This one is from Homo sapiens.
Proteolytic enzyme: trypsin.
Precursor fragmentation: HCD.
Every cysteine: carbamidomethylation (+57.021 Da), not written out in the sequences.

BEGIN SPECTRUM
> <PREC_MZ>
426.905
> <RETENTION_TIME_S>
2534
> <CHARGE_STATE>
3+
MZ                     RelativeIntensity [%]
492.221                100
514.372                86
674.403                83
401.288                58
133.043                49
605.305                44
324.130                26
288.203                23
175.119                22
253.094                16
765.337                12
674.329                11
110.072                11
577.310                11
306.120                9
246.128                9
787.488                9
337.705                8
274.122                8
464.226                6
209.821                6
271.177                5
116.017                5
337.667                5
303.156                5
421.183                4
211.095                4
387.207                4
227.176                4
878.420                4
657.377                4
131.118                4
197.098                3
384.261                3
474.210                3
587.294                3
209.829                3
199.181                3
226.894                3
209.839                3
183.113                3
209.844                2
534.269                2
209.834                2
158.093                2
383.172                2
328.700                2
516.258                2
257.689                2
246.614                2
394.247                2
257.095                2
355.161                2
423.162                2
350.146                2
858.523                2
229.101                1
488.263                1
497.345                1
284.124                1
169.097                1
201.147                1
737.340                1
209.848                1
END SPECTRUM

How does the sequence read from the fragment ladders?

The precursor ion at m/z 426.905 carries charge 3+, so its neutral mass is 1277.693 Da.

Take water plus a proton (19.018) as the start and read the y series from the C-terminus:
y1 175.119: +156.101 = R
y2 288.203: +113.084 = L/I
y3 401.288: +113.085 = L/I
y4 514.372: +113.084 = L/I
y5 674.403: +160.031 = C(+57.02)
y6 787.488: +113.085 = L/I
y7 858.523: +71.035 = A
Difference between MH+ and the last y ion: 420.18 = unidentified residues

b ions: N-terminus first, starting mass one proton (1.007):
b2 253.094: +252.087 = possibly D + H
b3 324.130: +71.036 = A
b4 421.183: +97.053 = P
b5 492.221: +71.038 = A
b6 605.305: +113.084 = L/I
b7 765.337: +160.032 = C(+57.02)
b8 878.420: +113.083 = L/I
Delta mass, final b ion to full peptide (MH+ minus water): 382.27 = unidentified residues

Putting the steps together: {252.087}APALCLLLR. This is not a full sequence. L = Leu or Ile.

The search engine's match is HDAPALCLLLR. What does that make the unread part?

- HD: calculated 252.086, observed 252.087
Calculated mass 1277.691 Da; observed 1277.693 Da.

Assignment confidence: 0.99
Identified fragments:
  110.07 H immonium
  133.04 C(cam) immonium
  158.09 y1-NH3
  169.10 internal AP
  175.12 y1
  199.18 internal LL-CO
  201.15 y3++
  211.10 b4++
  227.18 internal LL
  246.13 internal LC-CO
  246.61 b5++
  253.09 b2
  257.69 y4++
  271.18 y2-NH3
  274.12 internal LC
  284.12 internal DAP
  288.20 y2
  303.16 b6++
  306.12 b3-H2O
  324.13 b3
  337.71 y5++
  355.16 internal DAPA
  383.17 b7++
  384.26 y3-NH3
  387.21 internal LCL
  394.25 y6++
  401.29 y3
  421.18 b4
  464.23 a5
  474.21 b5-H2O
  492.22 b5
  497.35 y4-NH3
  514.37 y4
  577.31 a6
  587.29 b6-H2O
  605.31 b6
  657.38 y5-NH3
  674.40 y5
  737.34 a7
  765.34 b7
  787.49 y6
  858.52 y7
  878.42 b8